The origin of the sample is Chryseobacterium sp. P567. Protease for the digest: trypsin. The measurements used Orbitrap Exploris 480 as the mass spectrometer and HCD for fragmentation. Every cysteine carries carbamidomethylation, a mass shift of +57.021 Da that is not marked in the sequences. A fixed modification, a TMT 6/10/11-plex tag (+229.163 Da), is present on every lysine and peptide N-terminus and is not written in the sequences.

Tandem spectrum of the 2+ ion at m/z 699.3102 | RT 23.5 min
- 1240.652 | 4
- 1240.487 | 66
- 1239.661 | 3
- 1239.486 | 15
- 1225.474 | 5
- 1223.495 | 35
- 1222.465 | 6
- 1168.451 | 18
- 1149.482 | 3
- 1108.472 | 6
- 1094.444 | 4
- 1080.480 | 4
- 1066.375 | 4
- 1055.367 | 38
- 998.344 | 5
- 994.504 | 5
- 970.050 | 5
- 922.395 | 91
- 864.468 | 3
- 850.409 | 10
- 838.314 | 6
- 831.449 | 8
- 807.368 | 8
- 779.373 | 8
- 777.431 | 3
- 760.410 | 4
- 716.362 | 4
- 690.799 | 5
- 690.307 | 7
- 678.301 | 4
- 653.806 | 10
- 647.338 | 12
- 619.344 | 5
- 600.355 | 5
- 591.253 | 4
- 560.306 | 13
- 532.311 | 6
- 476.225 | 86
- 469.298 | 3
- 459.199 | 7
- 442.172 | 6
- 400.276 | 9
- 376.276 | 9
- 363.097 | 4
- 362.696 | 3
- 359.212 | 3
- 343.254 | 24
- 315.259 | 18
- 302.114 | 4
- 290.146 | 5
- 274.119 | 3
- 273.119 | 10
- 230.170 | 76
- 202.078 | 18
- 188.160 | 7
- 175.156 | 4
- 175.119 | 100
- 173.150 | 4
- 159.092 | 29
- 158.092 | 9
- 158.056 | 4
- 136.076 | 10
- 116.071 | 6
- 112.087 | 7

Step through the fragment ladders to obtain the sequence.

With a charge of 2+, the precursor at m/z 699.3102 amounts to 1396.606 Da as a neutral molecule.

Reading from the C-terminal end, the y series starts at water plus a proton (19.018):
y1 175.119: +156.101 = R
y2 290.146: +115.027 = D
y3 476.225: +186.079 = W
y4 591.253: +115.028 = D
y6 838.314: +247.061 = a gap (could be C(+57.02) + S, in either order)
y7 998.344: +160.030 = C(+57.02)
y8 1055.367: +57.023 = G
From the end of the y ladder to the whole peptide (MH+): 342.25 = L/I with the terminal +229.16

b ladder as read from the N-terminus, with a proton (1.007) as the base:
b1 343.254: +342.247 = L/I with the terminal +229.16
b2 400.276: +57.022 = G
b3 560.306: +160.030 = C(+57.02)
b4 647.338: +87.032 = S
b5 807.368: +160.030 = C(+57.02)
b6 922.395: +115.027 = D
b7 1108.472: +186.077 = W
b8 1223.495: +115.023 = D
From: last b ion; to: whole peptide (MH+ - H2O); difference: 156.11 = R

LGCSCDWDR matches; calculated mass 1396.607 Da. The steps do not tell L from I, so the letters chosen there are not shown by the ladders.

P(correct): 0.99
Interpreted peaks:
ion	m/z
y1	175.119
b6	922.395
y3	476.225
intact tag	230.170
y8	1055.367
b8	1223.495
imm(W)	159.092
b1	343.254
a1	315.259
b3	560.306
b4	647.338
y2-NH3	273.119
y1-NH3	158.092
b2	400.276
b5	807.368
a5	779.373
precursor-H2O^2	690.307
y3-NH3	459.199
imm(R-NH3)	112.087
y6	838.314
b7	1108.472
a3	532.311
precursor-NH3^2	690.799
y7	998.344
a4	619.344
y2	290.146
int(DW)	302.114
y4	591.253
a7	1080.480
int(SCD)	363.097
int(DW-CO)	274.119